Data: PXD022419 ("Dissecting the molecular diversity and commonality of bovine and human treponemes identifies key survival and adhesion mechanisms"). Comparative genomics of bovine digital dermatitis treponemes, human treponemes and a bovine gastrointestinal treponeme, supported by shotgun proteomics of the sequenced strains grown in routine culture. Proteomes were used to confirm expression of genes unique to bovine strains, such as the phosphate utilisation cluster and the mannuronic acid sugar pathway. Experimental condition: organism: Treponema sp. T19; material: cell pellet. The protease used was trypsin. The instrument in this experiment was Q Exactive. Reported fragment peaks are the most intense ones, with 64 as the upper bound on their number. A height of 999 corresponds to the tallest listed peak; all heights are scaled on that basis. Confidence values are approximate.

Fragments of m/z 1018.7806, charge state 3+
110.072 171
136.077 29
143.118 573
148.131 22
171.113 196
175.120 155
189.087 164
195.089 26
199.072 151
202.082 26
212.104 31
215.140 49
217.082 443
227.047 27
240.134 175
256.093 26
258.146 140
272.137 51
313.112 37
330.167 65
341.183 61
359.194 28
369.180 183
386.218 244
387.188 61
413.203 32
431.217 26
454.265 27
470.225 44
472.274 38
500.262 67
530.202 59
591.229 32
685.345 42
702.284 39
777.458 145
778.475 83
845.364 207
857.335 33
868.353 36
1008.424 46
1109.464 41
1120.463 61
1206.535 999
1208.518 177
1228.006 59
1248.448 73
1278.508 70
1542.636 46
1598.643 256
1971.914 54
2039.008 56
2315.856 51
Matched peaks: 175.12 is y(1) +R; 386.22 is y(3) +PN; 685.35 is y(6) +NAN; 845.36 is y(7) +C[Carbamidomethyl]; 1008.42 is y(8) +Y; 1109.46 is y(9) +T; 1206.54 is y(10) +P; 1598.64 is y(14); 868.35 is y(15)++ +H; 171.11 is b(2) +GI; 258.15 is b(3) +S; 387.19 is b(4) +E; 500.26 is b(5) +L; 272.14 is y(2)-NH3; 240.13 is b(3)-H2O; 369.18 is b(4)-H2O; 143.12 is a(2); 359.19 is a(4); 472.27 is a(5); 189.09 is internal TS; 195.09 is internal HG; 199.07 is internal SE-H2O; 202.08 is internal NS; 212.10 is internal NP; 215.14 is internal LT; 217.08 is internal SE; 330.17 is internal ISE; 431.22 is internal SELT; 110.07 is H immonium; 136.08 is Y immonium
Putative peptide: GISELTSENSETAHGGYDPTYC[Carbamidomethyl]NANPNR
Match confidence: 0.90
Modifications: carbamidomethylation on C22
Chemical formula: C125H188N38O50S
Precursor mass error: +4.7 ppm
Matched intensity: 78%
Bond coverage: 13 of 27